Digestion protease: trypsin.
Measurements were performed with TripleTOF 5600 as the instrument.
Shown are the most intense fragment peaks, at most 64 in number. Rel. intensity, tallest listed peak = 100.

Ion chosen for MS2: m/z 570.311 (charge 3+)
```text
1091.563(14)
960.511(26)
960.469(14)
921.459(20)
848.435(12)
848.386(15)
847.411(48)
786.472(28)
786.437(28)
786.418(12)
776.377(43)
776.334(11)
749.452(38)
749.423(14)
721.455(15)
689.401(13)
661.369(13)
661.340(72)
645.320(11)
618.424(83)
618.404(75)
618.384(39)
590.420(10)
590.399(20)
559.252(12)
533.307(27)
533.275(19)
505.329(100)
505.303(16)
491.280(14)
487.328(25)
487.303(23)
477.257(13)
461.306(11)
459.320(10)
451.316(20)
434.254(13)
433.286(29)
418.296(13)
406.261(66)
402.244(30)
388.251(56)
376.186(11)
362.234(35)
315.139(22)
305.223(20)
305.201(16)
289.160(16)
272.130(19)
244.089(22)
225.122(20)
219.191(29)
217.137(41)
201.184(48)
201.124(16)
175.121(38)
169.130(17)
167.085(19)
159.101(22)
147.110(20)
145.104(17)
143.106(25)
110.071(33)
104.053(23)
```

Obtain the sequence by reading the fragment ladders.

Given a precursor m/z of 570.311 and a charge of 3+, the neutral mass equals 1707.911 Da.

y series read C-terminus first; origin at water plus a proton (19.018):
y1 175.121: +156.103 = R
y2 289.160: +114.039 = N
y3 402.244: +113.084 = L/I
y5 661.340: +259.096 = a gap that may be C(+57.02) + V, or M + Q (this step gives no order)
y6 776.377: +115.037 = D
y7 847.411: +71.034 = A
y8 960.511: +113.100 = L/I
Interval from the last y ion to the full peptide (MH+): 748.41 = a stretch that the mass alone does not identify

Take a proton (1.007) as the start and read the b series from the N-terminus:
b1 406.261: +405.254 = T with the terminal +304.21
b2 505.329: +99.068 = V
b3 618.404: +113.075 = L/I
b4 749.452: +131.048 = M

These steps get as far as [+304.2054]-TVLMLAD[259.096]LNR, leaving the gaps open. Read L as L or I.

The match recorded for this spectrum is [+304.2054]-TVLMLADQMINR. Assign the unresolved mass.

QM weighs 259.099, for the gap of 259.096.
Peptide mass: 1707.932 Da (calculated).

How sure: almost certain
Labelled peaks: 104.05 -> Imm-M | 175.12 -> y1 | 272.13 -> y2-NH3 | 289.16 -> y2 | 402.24 -> y3 | 406.26 -> b1 | 487.33 -> b2-H2O | 505.33 -> b2 | 590.42 -> a3 | 618.40 -> b3 | 661.34 -> y5 | 721.46 -> a4 | 749.45 -> b4 | 776.38 -> y6 | 847.41 -> y7 | 960.51 -> y8